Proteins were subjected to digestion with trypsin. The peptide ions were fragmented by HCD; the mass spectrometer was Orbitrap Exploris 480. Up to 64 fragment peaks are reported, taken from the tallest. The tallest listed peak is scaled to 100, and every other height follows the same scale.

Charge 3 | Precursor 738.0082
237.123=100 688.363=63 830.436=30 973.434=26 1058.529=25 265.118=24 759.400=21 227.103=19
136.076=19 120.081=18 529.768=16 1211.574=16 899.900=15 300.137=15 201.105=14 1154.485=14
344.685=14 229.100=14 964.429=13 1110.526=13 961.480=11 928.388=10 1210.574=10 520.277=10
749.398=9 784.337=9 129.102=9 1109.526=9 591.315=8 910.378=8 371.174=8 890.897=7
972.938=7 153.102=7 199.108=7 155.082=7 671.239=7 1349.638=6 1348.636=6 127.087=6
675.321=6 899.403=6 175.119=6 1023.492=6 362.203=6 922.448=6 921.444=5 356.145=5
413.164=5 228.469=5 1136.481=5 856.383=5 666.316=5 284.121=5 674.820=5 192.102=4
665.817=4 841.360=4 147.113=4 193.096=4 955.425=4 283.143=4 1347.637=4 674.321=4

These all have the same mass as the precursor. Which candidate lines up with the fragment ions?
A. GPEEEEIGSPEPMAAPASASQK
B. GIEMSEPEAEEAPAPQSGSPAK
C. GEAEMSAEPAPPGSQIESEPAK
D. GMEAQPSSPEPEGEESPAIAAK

A, that is, GPEEEEIGSPEPMAAPASASQK. How many b and y ions match? 18 for A, 1 for B, 1 for C and 1 for D.

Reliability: 99%
Fragment ions:
127.087 a2
129.102 y1-H2O
147.113 y1
155.082 b2
284.121 b3
300.137 internal-PMA
344.685 y7++
356.145 internal-PEE
362.203 y3
371.174 internal-PMAA
413.164 b4
520.277 y5
529.768 y11++
591.315 y6
688.363 y7
759.400 y8
784.337 b7
830.436 y9
841.360 b8
910.378 b9-H2O
928.388 b9
961.480 y10
1058.529 y11
1136.481 b11-H2O
1154.485 b11